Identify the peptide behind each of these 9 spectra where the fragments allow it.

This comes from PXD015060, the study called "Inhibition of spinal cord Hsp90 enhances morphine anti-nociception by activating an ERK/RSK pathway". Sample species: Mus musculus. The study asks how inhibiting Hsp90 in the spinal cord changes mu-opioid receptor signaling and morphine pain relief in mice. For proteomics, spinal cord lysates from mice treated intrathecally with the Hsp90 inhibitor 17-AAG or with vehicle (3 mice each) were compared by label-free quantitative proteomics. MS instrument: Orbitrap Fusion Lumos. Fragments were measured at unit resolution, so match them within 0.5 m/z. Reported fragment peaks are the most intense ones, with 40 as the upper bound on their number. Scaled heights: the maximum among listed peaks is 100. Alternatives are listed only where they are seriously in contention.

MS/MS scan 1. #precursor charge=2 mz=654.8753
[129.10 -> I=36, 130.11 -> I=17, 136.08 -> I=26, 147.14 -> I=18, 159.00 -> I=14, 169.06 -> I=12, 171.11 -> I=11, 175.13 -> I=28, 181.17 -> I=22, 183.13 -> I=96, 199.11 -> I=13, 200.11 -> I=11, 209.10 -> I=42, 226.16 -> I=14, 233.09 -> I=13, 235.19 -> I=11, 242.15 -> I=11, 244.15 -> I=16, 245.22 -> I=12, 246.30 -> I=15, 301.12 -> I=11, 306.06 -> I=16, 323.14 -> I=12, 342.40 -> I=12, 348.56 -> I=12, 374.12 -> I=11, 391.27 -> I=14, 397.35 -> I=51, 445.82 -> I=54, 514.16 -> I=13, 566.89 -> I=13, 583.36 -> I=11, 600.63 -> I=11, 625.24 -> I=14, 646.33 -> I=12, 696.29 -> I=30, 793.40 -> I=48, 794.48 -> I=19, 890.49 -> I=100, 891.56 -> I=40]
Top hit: [Gln->pyro-Glu]-QPPIPPPKPAQR
Assignment confidence: firm, 99%
Next best: none found
Annotated peaks: 175.13 y1 | 181.17 a2 | 209.10 b2 | 306.06 b3 | 374.12 y3 | 391.27 a4 | 397.35 y7 2+ | 445.82 y8 2+ | 696.29 y6 | 793.40 y7 | 794.48 y7 iso1 | 890.49 y8 | 891.56 y8 iso1

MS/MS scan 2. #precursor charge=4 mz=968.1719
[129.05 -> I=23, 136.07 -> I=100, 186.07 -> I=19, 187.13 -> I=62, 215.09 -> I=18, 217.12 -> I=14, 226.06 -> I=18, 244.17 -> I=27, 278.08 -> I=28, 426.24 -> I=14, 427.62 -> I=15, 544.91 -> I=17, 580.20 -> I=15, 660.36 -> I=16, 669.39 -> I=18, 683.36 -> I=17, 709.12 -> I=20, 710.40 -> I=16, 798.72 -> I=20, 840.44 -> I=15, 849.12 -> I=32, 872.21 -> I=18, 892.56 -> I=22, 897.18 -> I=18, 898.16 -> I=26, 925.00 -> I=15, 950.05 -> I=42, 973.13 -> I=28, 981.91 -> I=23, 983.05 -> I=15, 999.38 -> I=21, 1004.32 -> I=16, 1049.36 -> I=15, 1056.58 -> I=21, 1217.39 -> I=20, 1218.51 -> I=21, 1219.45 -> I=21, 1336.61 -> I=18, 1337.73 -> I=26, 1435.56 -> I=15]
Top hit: TLLDHEYDDDSEYNVDSYNM[Oxidation]PVKDVDKELS[Phospho]PK
Assignment confidence: firm, 99%
Next best: none found
Annotated peaks: 129.05 y1-H2O | 136.07 imm. Y | 187.13 a2 | 215.09 b2 | 226.06 y2-H2O | 244.17 y2 | 278.08 y5-H3PO4 2+ | 426.24 y4-H3PO4 | 580.20 b5 | 683.36 y6-H3PO4 | 709.12 b6 | 798.72 b13 2+ | 872.21 b7 | 981.91 y17-H3PO4 2+ | 1217.39 b10 | 1218.51 b20 2+ | 1336.61 y12-H3PO4 | 1337.73 y11

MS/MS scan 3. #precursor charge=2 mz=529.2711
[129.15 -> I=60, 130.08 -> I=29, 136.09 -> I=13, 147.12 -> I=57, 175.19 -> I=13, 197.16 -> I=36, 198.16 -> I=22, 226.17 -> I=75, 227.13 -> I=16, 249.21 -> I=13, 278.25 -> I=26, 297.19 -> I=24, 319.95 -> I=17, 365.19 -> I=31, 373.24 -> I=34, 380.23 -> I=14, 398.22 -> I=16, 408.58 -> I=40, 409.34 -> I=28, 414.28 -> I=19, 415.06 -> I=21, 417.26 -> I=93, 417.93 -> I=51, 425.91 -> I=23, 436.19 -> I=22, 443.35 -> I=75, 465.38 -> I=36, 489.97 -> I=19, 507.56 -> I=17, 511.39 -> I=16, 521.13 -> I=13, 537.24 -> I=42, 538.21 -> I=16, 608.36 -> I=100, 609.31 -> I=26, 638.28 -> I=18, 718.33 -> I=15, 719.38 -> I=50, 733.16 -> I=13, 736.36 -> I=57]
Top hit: [Ammonia-loss]-QIPQATASMK
Assignment confidence: firm, 99%
Next best: none found
Annotated peaks: 129.15 y1-H2O | 147.12 y1 | 197.16 a2 | 278.25 y2 | 365.19 y3 | 417.26 y8 2+ | 436.19 y4 | 537.24 y5 | 538.21 y5 iso1 | 608.36 y6 | 609.31 y6 iso1 | 718.33 y7-H2O | 736.36 y7

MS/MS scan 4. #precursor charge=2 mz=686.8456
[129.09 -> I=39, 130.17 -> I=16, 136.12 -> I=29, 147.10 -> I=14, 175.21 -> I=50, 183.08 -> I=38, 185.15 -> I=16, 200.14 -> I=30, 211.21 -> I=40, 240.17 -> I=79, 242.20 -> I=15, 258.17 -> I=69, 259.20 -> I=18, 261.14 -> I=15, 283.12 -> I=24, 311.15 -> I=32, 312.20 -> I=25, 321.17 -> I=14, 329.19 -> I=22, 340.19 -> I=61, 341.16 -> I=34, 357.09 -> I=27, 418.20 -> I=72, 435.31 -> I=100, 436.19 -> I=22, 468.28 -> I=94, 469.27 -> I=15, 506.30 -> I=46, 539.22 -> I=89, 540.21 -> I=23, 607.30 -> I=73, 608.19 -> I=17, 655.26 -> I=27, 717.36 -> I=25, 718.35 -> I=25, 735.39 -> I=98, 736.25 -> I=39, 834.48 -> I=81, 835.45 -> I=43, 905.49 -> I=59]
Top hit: [Ammonia-loss]-QVEQAVQTAPYR
Assignment confidence: firm, 99%
Next best: none found
Annotated peaks: 136.12 imm. Y | 175.21 y1 | 183.08 a2 | 211.21 b2 | 321.17 y2-NH3 | 340.19 b3 | 418.20 y3-NH3 or y7 2+ | 435.31 y3 | 436.19 y3 iso1 | 468.28 b4 | 469.27 b4 iso1 | 506.30 y4 | 539.22 b5 | 540.21 b5 iso1 | 607.30 y5 | 608.19 y5 iso1 | 717.36 y6-H2O | 718.35 y6-NH3 | 735.39 y6 | 736.25 y6 iso1 | 834.48 y7 | 835.45 y7 iso1 | 905.49 y8

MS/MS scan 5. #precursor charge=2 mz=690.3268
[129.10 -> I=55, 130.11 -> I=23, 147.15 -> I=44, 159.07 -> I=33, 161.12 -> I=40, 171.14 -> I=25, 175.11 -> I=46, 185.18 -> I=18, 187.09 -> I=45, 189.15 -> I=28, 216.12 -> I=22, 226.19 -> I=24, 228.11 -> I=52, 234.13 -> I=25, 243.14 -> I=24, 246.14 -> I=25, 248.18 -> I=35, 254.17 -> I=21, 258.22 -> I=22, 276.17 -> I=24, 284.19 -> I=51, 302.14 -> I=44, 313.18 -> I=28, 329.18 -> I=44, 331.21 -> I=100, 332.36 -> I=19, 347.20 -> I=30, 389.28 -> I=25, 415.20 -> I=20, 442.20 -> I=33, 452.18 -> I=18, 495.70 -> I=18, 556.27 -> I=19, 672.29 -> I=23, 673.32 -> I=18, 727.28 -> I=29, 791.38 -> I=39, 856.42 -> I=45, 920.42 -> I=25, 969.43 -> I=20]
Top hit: TSGTLEAM[Oxidation]NQPSK
Assignment confidence: firm, 99%
Next best: none found
Annotated peaks: 129.10 y1-H2O | 147.15 y1 | 161.12 a2 | 171.14 b2-H2O | 189.15 b2 | 216.12 y2-H2O | 228.11 b3-H2O | 234.13 y2 | 246.14 b3 | 313.18 y3-H2O | 329.18 b4-H2O | 331.21 y3 | 347.20 b4 | 556.27 y5-NH3 | 791.38 y7 | 920.42 y8

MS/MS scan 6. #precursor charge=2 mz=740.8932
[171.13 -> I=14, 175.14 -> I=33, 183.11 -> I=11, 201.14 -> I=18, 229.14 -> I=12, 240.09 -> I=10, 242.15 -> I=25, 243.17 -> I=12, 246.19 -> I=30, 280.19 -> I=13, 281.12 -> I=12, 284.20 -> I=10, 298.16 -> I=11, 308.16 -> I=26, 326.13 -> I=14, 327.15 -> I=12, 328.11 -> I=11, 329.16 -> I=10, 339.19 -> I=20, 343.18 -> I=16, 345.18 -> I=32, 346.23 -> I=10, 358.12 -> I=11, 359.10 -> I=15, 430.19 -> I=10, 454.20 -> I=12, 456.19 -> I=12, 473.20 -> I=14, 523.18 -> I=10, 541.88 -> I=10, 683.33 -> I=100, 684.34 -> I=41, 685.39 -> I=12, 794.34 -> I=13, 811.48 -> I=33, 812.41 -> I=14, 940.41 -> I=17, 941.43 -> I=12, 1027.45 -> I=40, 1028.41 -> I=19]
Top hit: [Ammonia-loss]-QTLQSEQPLQVAR
Assignment confidence: firm, 99%
Next best: none found
Annotated peaks: 175.14 y1 | 229.14 y2-NH3 | 246.19 y2 | 298.16 a3 | 308.16 b3-H2O | 326.13 b3 | 345.18 y3 | 454.20 b4 | 456.19 y4-NH3 | 473.20 y4 | 523.18 b5-H2O | 683.33 y6 | 684.34 y6 iso1 | 811.48 y7 | 812.41 y7 iso1 | 940.41 y8 | 941.43 y8 iso1 | 1027.45 y9 | 1028.41 y9 iso1

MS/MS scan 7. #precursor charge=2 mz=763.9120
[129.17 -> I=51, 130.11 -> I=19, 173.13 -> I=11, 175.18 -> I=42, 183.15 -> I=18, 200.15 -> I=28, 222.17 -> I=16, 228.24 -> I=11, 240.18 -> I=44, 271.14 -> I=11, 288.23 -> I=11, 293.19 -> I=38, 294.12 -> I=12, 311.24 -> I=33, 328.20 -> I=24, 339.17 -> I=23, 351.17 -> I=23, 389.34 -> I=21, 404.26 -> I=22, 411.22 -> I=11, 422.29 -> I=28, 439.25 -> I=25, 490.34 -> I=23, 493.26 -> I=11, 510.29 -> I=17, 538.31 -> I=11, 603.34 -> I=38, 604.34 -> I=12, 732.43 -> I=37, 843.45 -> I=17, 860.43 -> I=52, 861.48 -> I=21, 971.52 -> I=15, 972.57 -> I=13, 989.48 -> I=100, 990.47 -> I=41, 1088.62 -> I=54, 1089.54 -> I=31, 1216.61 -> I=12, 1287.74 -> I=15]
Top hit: [Ammonia-loss]-QKAQVEQELTTLR
Assignment confidence: firm, 99%
Next best: none found
Annotated peaks: 175.18 y1 | 222.17 b2-H2O | 240.18 b2 | 271.14 y2-NH3 | 288.23 y2 | 293.19 b3-H2O | 311.24 b3 | 389.34 y3 | 411.22 a4 | 422.29 b4-NH3 | 439.25 b4 | 490.34 y4 | 510.29 a5 | 538.31 b5 | 603.34 y5 | 604.34 y5 iso1 | 732.43 y6 | 843.45 y7-NH3 | 860.43 y7 | 861.48 y7 iso1 | 971.52 y8-H2O | 989.48 y8 | 990.47 y8 iso1 | 1088.62 y9 | 1089.54 y9 iso1 | 1216.61 y10 | 1287.74 y11

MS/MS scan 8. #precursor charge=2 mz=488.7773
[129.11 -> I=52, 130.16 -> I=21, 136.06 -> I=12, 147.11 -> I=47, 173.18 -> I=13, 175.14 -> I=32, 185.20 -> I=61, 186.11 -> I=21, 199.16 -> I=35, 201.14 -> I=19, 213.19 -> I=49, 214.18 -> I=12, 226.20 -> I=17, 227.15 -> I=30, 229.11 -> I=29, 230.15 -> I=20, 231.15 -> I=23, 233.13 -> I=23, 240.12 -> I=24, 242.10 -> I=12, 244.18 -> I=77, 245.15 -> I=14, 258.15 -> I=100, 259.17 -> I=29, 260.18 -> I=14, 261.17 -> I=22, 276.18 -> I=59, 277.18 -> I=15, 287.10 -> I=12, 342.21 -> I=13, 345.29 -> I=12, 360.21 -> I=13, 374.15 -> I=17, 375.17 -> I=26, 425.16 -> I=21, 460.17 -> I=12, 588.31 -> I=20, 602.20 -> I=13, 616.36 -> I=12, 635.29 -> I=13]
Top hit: KEKAMIEK
Assignment confidence: fair, 80%
Next best: ILM[Oxidation]DLVTR - speculative, 15%
Annotated peaks (best match): 129.11 y1-H2O | 147.11 y1 | 240.12 b2-H2O | 258.15 b2 | 276.18 y2 | 360.21 y6 2+ | 588.31 b5

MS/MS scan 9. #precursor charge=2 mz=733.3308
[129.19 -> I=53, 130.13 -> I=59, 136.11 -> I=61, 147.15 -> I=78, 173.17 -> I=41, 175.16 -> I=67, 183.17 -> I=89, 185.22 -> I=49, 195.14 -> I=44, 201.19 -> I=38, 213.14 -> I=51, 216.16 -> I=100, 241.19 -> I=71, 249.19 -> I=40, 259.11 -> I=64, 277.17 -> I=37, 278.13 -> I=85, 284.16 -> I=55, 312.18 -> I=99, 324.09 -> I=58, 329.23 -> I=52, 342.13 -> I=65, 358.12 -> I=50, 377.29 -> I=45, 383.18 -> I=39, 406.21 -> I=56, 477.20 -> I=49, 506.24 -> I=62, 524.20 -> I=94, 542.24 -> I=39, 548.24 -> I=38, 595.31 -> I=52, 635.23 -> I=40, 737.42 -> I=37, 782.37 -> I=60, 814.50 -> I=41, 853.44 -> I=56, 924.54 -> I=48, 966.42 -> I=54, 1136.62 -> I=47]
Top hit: [Ammonia-loss]-QAEETAAFEEVMK
Assignment confidence: firm, 99%
Next best: none found
Annotated peaks: 147.15 y1 | 183.17 b2 | 278.13 y2 | 284.16 a3 | 312.18 b3 | 377.29 y3 | 506.24 y4 | 524.20 b5-H2O | 542.24 b5 | 635.23 y5 | 782.37 y6 | 853.44 y7 | 924.54 y8